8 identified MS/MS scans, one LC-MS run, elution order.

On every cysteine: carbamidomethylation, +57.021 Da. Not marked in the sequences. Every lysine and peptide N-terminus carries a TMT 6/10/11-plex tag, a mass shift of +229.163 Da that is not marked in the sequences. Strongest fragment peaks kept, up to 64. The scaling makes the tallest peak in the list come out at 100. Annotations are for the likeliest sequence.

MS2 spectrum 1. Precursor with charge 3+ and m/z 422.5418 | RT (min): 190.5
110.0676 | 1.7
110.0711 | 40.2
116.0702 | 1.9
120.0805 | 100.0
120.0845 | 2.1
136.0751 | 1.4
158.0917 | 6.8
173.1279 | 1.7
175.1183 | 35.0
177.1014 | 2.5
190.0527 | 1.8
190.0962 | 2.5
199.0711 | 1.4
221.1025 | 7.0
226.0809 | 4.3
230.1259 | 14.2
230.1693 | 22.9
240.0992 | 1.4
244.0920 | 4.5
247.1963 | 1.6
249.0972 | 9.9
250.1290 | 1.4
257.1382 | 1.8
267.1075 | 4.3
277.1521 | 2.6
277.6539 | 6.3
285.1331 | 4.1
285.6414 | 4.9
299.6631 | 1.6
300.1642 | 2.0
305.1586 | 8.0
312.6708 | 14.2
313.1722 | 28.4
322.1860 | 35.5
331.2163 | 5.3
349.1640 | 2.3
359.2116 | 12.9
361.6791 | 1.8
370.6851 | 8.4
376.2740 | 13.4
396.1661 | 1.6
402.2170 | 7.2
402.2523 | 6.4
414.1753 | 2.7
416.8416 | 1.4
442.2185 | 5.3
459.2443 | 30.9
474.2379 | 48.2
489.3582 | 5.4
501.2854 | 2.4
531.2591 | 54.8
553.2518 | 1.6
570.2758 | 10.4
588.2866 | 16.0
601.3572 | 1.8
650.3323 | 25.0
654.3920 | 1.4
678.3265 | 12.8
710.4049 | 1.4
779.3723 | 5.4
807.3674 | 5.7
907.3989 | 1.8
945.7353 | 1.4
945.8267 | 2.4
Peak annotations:
175.1183: y1 +R
322.1860: y2 +F
459.2443: y3 +H
230.1259: y3 2+
588.2866: y4 +E
907.3989: y7 +DGF
359.2116: b1 +E
474.2379: b2 +D
531.2591: b3 +G
678.3265: b4 +F
807.3674: b5 +E
158.0917: y1-NH3
305.1586: y2-NH3
442.2185: y3-NH3
570.2758: y4-H2O
285.6414: y4-H2O 2+
331.2163: a1
650.3323: a4
779.3723: a5
249.0972: int EH-H2O
257.1382: int HF-CO
267.1075: int EH
285.1331: int HF
396.1661: int FEH-H2O
414.1753: int FEH
110.0711: imm(H)
120.0805: imm(F)
230.1693: intact tag
Interpretation: EDGFEHFR (prob. 0.99)
Mass error: -0.3 ppm
Explained intensity: 78%
Species: Chlamydomonas reinhardtii

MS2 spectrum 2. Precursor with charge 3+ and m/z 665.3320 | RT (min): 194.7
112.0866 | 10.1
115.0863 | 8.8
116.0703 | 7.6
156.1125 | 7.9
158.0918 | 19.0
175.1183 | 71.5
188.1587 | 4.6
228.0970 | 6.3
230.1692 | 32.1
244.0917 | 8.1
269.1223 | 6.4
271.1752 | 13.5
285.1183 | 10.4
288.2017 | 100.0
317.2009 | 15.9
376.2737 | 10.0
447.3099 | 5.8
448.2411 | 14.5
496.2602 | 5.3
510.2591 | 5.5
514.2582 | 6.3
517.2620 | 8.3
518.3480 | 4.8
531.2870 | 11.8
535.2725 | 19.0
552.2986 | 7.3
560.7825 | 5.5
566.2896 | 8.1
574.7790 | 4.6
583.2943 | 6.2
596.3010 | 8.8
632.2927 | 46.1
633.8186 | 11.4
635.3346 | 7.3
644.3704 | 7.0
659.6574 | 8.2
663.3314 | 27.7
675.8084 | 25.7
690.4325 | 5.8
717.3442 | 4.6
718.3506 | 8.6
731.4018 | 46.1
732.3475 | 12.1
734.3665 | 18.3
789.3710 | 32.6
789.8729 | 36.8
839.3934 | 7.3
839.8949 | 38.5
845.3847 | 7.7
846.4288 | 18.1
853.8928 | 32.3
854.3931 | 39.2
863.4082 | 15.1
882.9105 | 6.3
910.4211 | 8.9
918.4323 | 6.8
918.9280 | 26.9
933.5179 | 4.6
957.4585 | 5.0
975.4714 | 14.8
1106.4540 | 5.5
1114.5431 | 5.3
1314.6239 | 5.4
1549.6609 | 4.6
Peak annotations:
175.1183: y1 +R
288.2017: y2 +I
531.2870: y4 +NE
644.3704: y5 +I
731.4018: y6 +S
846.4288: y7 +D
975.4714: y8 +E
566.2896: y9 2+ +R
839.3934: y14 2+
317.2009: b1 +S
448.2411: b2 +M
535.2725: b3 +S
663.3314: b4 +Q
734.3665: b5 +A
863.4082: b6 +E
510.2591: b7 2+ +R
574.7790: b8 2+ +E
632.2927: b9 2+ +D
675.8084: b10 2+ +S
732.3475: b11 2+ +I
789.3710: b12 2+ +N
853.8928: b13 2+ +E
158.0918: y1-NH3
271.1752: y2-NH3
514.2582: y4-NH3
957.4585: y8-H2O
1114.5431: y9-NH3
1314.6239: y11-NH3
517.2620: b3-H2O
717.3442: b5-NH3
845.3847: b13-NH3 2+
635.3346: a4
659.6574: p-NH3 3+
244.0917: int NE
112.0866: imm(R-NH3)
230.1692: intact tag
789.8729: b12 2+ isotope
854.3931: b13 2+ isotope
Interpretation: SMSQAEREDSINEIR (prob. 0.99)
Mass error: +0.2 ppm
Explained intensity: 77%
Species: Chlamydomonas reinhardtii

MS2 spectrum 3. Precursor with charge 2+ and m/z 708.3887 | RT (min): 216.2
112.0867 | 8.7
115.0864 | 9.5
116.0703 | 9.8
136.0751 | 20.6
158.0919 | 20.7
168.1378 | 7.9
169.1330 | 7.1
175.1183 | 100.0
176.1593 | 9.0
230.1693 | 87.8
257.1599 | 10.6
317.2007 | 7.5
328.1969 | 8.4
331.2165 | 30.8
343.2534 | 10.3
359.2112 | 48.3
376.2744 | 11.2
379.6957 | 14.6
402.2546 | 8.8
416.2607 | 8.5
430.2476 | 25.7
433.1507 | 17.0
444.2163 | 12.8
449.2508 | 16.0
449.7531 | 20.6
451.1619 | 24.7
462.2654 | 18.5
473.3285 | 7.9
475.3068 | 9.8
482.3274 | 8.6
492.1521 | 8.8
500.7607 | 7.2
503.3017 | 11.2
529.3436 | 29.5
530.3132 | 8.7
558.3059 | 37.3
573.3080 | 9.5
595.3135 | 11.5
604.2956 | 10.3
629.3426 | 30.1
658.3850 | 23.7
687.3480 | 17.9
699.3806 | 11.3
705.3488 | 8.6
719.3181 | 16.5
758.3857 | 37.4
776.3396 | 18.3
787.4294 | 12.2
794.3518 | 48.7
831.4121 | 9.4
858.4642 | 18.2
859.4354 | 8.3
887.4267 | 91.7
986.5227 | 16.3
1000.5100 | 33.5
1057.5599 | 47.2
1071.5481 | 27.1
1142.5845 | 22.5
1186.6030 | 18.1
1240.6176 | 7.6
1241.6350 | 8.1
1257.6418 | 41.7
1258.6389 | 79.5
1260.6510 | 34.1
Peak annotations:
175.1183: y1 +R
416.2607: y4 +AAV
529.3436: y5 +L
658.3850: y6 +E
787.4294: y7 +E
858.4642: y8 +A
986.5227: y9 +Q
1057.5599: y10 +A
359.2112: b1 +E
430.2476: b2 +A
558.3059: b3 +Q
629.3426: b4 +A
758.3857: b5 +E
887.4267: b6 +E
1000.5100: b7 +L
1071.5481: b8 +A
1142.5845: b9 +A
158.0919: y1-NH3
257.1599: y2-NH3
328.1969: y3-NH3
331.2165: a1
402.2546: a2
530.3132: a3
859.4354: a6
699.3806: p-H2O 2+
112.0867: imm(R-NH3)
230.1693: intact tag
Interpretation: EAQAEELAAVR (prob. 0.99)
Mass error: +0.7 ppm
Explained intensity: 57%
Species: Chlamydomonas reinhardtii

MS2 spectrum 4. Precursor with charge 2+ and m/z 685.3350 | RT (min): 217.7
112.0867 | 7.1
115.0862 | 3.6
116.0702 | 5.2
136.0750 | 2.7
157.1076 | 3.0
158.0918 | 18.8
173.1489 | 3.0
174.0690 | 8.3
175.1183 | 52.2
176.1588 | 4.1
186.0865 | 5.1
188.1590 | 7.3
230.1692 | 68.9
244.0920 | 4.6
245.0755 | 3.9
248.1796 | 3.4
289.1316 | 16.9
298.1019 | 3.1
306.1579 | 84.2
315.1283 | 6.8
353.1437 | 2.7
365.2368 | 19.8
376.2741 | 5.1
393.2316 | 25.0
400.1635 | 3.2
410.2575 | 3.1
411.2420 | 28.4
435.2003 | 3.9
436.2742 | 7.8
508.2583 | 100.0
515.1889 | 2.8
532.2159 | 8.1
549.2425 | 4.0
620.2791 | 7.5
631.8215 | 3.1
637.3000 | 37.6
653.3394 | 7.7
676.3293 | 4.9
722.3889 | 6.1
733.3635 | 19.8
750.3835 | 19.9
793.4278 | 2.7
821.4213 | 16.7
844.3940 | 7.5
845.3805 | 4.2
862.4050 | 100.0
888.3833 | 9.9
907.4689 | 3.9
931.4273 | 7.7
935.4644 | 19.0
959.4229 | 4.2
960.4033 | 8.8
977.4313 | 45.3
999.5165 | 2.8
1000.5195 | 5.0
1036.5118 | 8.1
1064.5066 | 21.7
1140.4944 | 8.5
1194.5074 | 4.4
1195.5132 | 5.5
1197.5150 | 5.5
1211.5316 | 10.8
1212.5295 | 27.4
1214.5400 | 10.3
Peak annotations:
175.1183: y1 +R
306.1579: y2 +M
435.2003: y3 +E
549.2425: y4 +N
620.2791: y5 +A
733.3635: y6 +I
862.4050: y7 +E
977.4313: y8 +D
393.2316: b1 +Y
508.2583: b2 +D
637.3000: b3 +E
750.3835: b4 +I
821.4213: b5 +A
935.4644: b6 +N
1064.5066: b7 +E
157.1076: y1-H2O
158.0918: y1-NH3
289.1316: y2-NH3
532.2159: y4-NH3
844.3940: y7-H2O
845.3805: y7-NH3
959.4229: y8-H2O
960.4033: y8-NH3
365.2368: a1
722.3889: a4
793.4278: a5
907.4689: a6
1036.5118: a7
676.3293: p-H2O 2+
186.0865: int AN
244.0920: int NE
245.0755: int DE
315.1283: int ANE
112.0867: imm(R-NH3)
136.0750: imm(Y)
230.1692: intact tag
Interpretation: YDEIANEMR (prob. 0.99)
Mass error: +0.6 ppm
Explained intensity: 79%

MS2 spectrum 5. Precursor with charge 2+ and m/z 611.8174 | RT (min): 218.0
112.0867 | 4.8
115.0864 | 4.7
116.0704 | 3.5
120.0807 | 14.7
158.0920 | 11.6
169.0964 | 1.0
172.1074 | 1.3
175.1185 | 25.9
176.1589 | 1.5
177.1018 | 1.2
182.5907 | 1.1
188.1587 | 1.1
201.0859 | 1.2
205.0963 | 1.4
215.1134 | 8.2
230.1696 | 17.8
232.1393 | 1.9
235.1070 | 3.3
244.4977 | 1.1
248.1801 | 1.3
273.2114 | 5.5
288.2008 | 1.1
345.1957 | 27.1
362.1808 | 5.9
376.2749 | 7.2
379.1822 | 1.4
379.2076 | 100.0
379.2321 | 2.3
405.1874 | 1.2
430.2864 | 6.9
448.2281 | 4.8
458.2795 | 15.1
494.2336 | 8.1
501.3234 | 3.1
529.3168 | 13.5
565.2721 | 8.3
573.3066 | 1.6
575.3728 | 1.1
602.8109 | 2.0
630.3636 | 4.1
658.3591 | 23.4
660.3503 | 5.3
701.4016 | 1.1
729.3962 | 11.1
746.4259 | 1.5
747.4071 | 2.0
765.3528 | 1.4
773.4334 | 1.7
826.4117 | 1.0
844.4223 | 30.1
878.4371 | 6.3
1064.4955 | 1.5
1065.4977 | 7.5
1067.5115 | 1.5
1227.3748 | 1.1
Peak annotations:
175.1185: y1 +R
232.1393: y2 +G
379.2076: y3 +F
494.2336: y4 +D
565.2721: y5 +A
765.3528: y7 +AE
878.4371: y8 +I
345.1957: b1 +D
458.2795: b2 +I
529.3168: b3 +A
658.3591: b4 +E
729.3962: b5 +A
844.4223: b6 +D
158.0920: y1-NH3
215.1134: y2-NH3
362.1808: y3-NH3
826.4117: b6-H2O
430.2864: a2
501.3234: a3
630.3636: a4
701.4016: a5
602.8109: p-H2O 2+
177.1018: int FG-CO
201.0859: int AE
205.0963: int FG
112.0867: imm(R-NH3)
120.0807: imm(F)
230.1696: intact tag
Interpretation: DIAEADFGR (prob. 0.99)
Mass error: +0.8 ppm
Explained intensity: 84%
Species: Chlamydomonas reinhardtii

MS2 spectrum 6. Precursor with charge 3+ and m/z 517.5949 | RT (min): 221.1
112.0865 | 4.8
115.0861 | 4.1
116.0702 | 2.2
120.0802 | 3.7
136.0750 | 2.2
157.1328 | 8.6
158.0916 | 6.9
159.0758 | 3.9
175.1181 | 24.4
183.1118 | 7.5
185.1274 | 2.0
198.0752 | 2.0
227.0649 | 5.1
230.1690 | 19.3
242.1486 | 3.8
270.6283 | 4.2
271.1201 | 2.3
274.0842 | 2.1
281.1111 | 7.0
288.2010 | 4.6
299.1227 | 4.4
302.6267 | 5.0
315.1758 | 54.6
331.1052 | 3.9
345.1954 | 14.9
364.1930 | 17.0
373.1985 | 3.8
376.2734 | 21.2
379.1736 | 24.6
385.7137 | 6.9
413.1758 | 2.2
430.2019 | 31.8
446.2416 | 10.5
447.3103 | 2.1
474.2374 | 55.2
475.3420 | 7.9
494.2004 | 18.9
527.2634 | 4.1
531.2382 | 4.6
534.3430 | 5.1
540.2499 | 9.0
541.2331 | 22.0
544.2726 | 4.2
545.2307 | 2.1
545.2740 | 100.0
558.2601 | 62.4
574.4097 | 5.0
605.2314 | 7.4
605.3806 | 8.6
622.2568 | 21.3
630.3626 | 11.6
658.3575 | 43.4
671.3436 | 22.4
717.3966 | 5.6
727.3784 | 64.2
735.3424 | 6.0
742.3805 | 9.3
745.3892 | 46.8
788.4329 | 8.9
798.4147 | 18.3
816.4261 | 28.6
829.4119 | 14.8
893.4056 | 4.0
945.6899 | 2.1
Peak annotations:
175.1181: y1 +R
379.1736: y3 +GM(+15.99)
494.2004: y4 +D
622.2568: y5 +Q
735.3424: y6 +I
893.4056: y8 +SA
345.1954: b1 +D
474.2374: b2 +E
545.2740: b3 +A
658.3575: b4 +L
745.3892: b5 +S
816.4261: b6 +A
158.0916: y1-NH3
315.1758: y3-CH4SO
430.2019: y4-CH4SO
558.2601: y5-CH4SO
605.2314: y5-NH3
302.6267: y5-H2O 2+
671.3436: y6-CH4SO
742.3805: y7-CH4SO
829.4119: y8-CH4SO
527.2634: b3-H2O
727.3784: b5-H2O
798.4147: b6-H2O
446.2416: a2
630.3626: a4
717.3966: a5
788.4329: a6
157.1328: int AL-CO
159.0758: int SA
185.1274: int AL
242.1486: int IQ
112.0865: imm(R-NH3)
230.1690: intact tag
Interpretation: DEALSAIQDGM(+15.99)R (prob. 0.99)
Mass error: +1.3 ppm
Explained intensity: 81%

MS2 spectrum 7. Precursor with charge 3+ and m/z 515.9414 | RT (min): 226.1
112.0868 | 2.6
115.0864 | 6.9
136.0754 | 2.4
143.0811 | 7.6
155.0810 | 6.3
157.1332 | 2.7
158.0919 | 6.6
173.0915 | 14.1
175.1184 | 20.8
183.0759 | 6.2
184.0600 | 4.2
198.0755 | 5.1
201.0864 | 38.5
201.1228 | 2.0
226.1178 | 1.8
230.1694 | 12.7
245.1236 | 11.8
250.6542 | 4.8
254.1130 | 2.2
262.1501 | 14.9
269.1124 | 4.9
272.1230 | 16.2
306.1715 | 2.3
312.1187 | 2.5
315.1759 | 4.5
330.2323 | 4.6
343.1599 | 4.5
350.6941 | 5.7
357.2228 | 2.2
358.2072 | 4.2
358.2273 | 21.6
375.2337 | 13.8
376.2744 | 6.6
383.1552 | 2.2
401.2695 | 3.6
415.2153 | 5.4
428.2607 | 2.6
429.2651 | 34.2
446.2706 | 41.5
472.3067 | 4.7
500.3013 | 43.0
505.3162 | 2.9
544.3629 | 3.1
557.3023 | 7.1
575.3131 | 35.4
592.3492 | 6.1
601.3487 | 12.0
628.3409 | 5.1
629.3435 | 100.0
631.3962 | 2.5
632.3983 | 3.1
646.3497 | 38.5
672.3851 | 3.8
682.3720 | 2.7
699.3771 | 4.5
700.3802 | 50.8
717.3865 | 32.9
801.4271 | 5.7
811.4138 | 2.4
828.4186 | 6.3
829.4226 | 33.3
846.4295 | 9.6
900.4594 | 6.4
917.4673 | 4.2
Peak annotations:
175.1184: y1 +R
262.1501: y2 +S
375.2337: y3 +L
446.2706: y4 +A
575.3131: y5 +E
646.3497: y6 +A
717.3865: y7 +A
846.4295: y8 +E
917.4673: y9 +A
358.2273: b1 +Q
429.2651: b2 +A
500.3013: b3 +A
629.3435: b4 +E
700.3802: b5 +A
829.4226: b6 +E
900.4594: b7 +A
158.0919: y1-NH3
245.1236: y2-NH3
357.2228: y3-H2O
358.2072: y3-NH3
428.2607: y4-H2O
557.3023: y5-H2O
628.3409: y6-H2O
699.3771: y7-H2O
828.4186: y8-H2O
682.3720: b5-H2O
811.4138: b6-H2O
330.2323: a1
401.2695: a2
472.3067: a3
601.3487: a4
672.3851: a5
801.4271: a6
115.0864: int AA-CO
143.0811: int AA
173.0915: int AE-CO
183.0759: int AE-H2O
201.0864: int AE
201.1228: int LS
254.1130: int AAE-H2O
272.1230: int AAE
343.1599: int AAEA
112.0868: imm(R-NH3)
230.1694: intact tag
Interpretation: QAAEAEAAEALSR (prob. 0.99)
Mass error: +1.7 ppm
Explained intensity: 90%
Species: Chlamydomonas reinhardtii

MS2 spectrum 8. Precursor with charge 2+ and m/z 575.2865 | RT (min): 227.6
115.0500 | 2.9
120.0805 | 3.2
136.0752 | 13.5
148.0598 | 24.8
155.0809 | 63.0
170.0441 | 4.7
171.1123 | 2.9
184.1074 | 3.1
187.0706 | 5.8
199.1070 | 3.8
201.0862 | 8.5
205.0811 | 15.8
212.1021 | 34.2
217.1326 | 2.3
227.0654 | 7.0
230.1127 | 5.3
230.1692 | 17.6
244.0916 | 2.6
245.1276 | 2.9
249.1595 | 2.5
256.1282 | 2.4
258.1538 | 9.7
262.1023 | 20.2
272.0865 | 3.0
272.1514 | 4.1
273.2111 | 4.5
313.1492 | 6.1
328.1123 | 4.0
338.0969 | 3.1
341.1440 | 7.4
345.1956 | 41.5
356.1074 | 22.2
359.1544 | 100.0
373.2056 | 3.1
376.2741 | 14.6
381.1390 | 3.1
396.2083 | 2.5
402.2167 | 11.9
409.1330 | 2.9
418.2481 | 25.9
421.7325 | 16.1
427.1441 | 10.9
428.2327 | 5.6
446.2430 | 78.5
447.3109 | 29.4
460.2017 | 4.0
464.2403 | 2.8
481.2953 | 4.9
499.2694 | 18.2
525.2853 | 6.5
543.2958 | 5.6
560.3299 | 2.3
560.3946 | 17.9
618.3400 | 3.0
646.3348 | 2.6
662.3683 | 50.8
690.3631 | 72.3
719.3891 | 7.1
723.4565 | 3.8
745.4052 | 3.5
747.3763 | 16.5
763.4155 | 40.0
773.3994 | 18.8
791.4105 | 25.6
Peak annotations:
148.0598: y1 +E
205.0811: y2 +G
262.1023: y3 +G
359.1544: y4 +P
460.2017: y5 +T
345.1956: b1 +D
446.2430: b2 +T
543.2958: b3 +P
690.3631: b4 +F
791.4105: b5 +T
187.0706: y2-H2O
244.0916: y3-H2O
341.1440: y4-H2O
428.2327: b2-H2O
525.2853: b3-H2O
773.3994: b5-H2O
418.2481: a2
662.3683: a4
763.4155: a5
115.0500: int GG
155.0809: int PG
171.1123: int TP-CO
199.1070: int TP
212.1021: int PGG
217.1326: int PF-CO
245.1276: int PF
256.1282: int TPG
313.1492: int TPGG
120.0805: imm(F)
230.1692: intact tag
Interpretation: DTPFTPGGE (prob. 0.99)
Mass error: +2.8 ppm
Explained intensity: 72%
Species: Chlamydomonas reinhardtii

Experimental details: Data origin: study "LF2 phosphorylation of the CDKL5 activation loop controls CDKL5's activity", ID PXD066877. organism=Chlamydomonas reinhardtii. Conditions of this sample: method: TMT 6-plex, Q Exactive Plus. Proteins were subjected to digestion with trypsin. Ions fragmented via HCD.